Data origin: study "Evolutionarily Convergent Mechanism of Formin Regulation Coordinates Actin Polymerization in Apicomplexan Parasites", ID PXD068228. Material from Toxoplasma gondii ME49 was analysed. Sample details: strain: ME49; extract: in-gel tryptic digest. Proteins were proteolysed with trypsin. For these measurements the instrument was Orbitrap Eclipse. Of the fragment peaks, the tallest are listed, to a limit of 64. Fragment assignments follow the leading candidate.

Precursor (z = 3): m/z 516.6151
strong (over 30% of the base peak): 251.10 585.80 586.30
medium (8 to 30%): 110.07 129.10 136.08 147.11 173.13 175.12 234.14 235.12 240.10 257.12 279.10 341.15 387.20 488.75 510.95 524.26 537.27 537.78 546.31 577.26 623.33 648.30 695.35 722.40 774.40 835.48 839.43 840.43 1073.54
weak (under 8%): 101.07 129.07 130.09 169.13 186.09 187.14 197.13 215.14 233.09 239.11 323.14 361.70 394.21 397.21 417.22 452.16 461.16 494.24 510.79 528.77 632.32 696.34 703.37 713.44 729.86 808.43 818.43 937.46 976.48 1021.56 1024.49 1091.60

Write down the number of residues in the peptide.
It has 14 residues.

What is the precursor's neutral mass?
Applying (m/z − 1.00728) × 3 yields 1546.823 Da.

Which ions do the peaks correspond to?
[(175.12, "y1"), (387.20, "y3"), (524.26, "y4"), (623.33, "y5"), (722.40, "y6"), (361.70, "y6(2+)"), (835.48, "y7"), (510.79, "y9(2+)"), (1091.60, "y10"), (546.31, "y10(2+)"), (257.12, "b2"), (239.11, "b2-18"), (240.10, "b2-17"), (341.15, "b3-17"), (695.35, "b7-18"), (696.34, "b7-17"), (808.43, "b8-18"), (101.07, "a1"), (510.95, "precursor-17(3+)"), (110.07, "imm H")]

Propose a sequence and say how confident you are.
QQTVAGQLVVHPDR
Assignment confidence: 0.99

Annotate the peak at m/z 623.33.
Ion: y5. m/z: 623.33. Corresponds to the last 5 residues (VHPDR), charge 1+.

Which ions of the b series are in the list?
b2.

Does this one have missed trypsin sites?
No site was missed.

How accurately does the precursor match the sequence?
The mass error is +1.2 ppm, as the calculated m/z is 516.6145.